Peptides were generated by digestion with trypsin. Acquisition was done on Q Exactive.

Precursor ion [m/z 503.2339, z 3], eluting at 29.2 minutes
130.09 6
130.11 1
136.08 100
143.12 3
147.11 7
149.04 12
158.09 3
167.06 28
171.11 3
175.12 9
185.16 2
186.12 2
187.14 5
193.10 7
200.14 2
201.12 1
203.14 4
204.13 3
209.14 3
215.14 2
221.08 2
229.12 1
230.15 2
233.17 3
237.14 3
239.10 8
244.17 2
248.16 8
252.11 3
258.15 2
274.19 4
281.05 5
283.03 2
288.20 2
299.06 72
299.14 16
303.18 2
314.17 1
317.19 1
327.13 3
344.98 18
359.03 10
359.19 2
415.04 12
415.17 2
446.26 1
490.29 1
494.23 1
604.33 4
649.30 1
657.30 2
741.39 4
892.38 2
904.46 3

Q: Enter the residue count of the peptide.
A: Residue count: 12.

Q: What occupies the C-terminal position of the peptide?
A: The residue is lysine (K).

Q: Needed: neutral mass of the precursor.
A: 1506.680 Da, from (m/z − 1.00728) × 3.

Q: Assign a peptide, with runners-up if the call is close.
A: GGYYYYHNLETK
Conf.: near certain
Competing matches: nothing close

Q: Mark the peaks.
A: y1-NH3 130.09, Imm-Y 136.08, y1 147.11, y2-H2O 230.15, y4-NH3++ 237.14, y2 248.16, y3-H2O 359.19, int(YHN) 415.17, y4 490.29, int(HNLE) 494.23, y5 604.33, y6 741.39, y7 904.46

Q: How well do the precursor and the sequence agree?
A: Referenced to the computed m/z of 503.2333, the error is +1.3 ppm.

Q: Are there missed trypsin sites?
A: It has none.